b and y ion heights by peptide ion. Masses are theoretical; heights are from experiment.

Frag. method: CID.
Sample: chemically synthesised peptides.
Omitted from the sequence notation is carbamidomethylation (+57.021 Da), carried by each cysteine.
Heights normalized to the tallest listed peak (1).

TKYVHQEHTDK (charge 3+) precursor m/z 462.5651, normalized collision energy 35
147.113[0.02] <y_1>
230.150[0.05] <b_2>
262.140[0.01] <y_2>
315.148[0.02] <y_5 2+>
363.187[0.01] <y_3>
379.203[0.05] <b_6 2+>
393.213[0.03] <b_3>
443.725[0.13] <b_7 2+>
447.707[0.17] <y_7 2+>
492.282[0.01] <b_4>
497.241[0.08] <y_8 2+>
500.246[0.03] <y_4>
512.254[0.02] <b_8 2+>
562.778[0.02] <b_9 2+>
578.773[1.00] <y_9 2+>
620.291[0.24] <b_10 2+>
629.341[0.12] <b_5>
642.820[0.05] <y_10 2+>
757.348[0.03] <y_6>
894.406[0.01] <y_7>

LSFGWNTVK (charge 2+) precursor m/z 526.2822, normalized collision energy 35
201.123[0.21] <b_2>
246.181[0.02] <y_2>
347.229[0.03] <y_3>
348.192[0.02] <b_3>
405.213[0.06] <b_4>
426.224[0.84] <y_7 2+>
461.272[0.14] <y_4>
469.740[0.06] <y_8 2+>
591.293[0.05] <b_5>
647.351[0.23] <y_5>
704.373[0.55] <y_6>
705.336[0.17] <b_6>
851.441[1.00] <y_7>
905.452[0.04] <b_8>
938.473[0.20] <y_8>

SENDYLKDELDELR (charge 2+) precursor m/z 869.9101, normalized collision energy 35
288.203[0.20] <y_2>
331.125[0.03] <b_3>
417.246[0.38] <y_3>
446.152[0.12] <b_4>
509.264[0.04] <y_8 2+>
532.273[0.12] <y_4>
547.735[0.02] <b_9 2+>
565.806[0.03] <y_9 2+>
609.215[0.09] <b_5>
645.357[0.25] <y_5>
647.338[0.29] <y_10 2+>
704.851[0.15] <y_11 2+>
722.299[0.13] <b_6>
761.873[0.87] <y_12 2+>
774.399[0.54] <y_6>
826.394[0.06] <y_13 2+>
850.394[0.03] <b_7>
889.426[1.00] <y_7>
965.421[0.24] <b_8>
1017.521[0.95] <y_8>
1094.464[0.13] <b_9>
1130.605[0.63] <y_9>
1207.548[0.07] <b_10>
1293.668[0.28] <y_10>
1322.575[0.38] <b_11>
1408.695[0.05] <y_11>
1451.617[0.17] <b_12>
1522.738[0.02] <y_12>
1564.701[0.04] <b_13>